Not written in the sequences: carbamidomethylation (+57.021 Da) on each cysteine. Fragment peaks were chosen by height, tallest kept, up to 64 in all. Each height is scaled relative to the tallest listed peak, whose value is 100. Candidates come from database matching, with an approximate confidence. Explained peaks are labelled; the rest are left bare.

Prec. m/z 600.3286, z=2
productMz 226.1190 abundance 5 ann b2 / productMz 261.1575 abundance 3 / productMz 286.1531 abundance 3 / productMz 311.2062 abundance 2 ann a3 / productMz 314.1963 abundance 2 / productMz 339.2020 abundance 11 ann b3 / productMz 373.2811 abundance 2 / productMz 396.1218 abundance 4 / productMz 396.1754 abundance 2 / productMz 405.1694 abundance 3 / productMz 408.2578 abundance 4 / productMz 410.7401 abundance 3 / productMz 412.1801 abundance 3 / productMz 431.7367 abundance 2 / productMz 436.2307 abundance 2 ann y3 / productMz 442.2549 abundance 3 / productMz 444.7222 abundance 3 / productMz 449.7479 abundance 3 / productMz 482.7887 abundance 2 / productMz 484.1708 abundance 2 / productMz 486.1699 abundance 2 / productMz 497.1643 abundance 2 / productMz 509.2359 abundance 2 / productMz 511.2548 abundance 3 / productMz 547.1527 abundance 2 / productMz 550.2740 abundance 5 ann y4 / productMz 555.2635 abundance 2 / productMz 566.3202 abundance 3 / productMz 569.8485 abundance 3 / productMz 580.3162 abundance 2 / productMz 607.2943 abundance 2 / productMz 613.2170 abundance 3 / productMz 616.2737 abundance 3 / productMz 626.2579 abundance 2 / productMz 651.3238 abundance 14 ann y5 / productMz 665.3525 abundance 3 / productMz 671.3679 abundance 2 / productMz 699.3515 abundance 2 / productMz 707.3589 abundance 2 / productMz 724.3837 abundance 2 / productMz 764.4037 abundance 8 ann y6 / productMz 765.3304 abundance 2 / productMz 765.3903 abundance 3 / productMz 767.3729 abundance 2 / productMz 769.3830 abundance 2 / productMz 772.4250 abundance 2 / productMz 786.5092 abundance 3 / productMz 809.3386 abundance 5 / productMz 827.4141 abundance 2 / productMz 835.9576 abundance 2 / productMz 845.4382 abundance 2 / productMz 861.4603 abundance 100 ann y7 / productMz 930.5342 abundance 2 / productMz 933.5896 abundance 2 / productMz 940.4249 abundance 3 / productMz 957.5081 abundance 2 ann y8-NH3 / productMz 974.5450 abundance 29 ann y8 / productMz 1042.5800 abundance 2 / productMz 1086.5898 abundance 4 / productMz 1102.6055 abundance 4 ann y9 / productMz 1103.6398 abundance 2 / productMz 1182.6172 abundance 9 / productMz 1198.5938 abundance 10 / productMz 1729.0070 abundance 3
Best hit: PQLPITNFNR (confident)
Mods: none
Molecular formula: C54H86N16O15
Calculated mass: 1198.6459 Da
Precursor error: -2.7 ppm
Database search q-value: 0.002
Source protein: Filamin-C (FLNC, Q14315)
Protein positions: 174-183
Neutral mass: 1198.643 Da
Termini: one end was not made by the enzyme
Order not fixed by the main ion series: F8-R10

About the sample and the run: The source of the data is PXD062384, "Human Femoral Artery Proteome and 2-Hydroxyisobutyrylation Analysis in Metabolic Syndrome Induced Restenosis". Sample from Homo sapiens. Tissue ground in liquid nitrogen, lysed in Triton X-100 buffer with protease inhibitors, acetone precipitated, trypsin digested, reduced and alkylated, desalted on Strata X SPE; Khib peptide enrichment for the modification analysis; timsTOF Pro LC-MS/MS. Proteolysis: trypsin. The measurements were made on timsTOF Pro. The peak lists were processed by MaxQuant, which moves fragments of known charge to their 1+ m/z.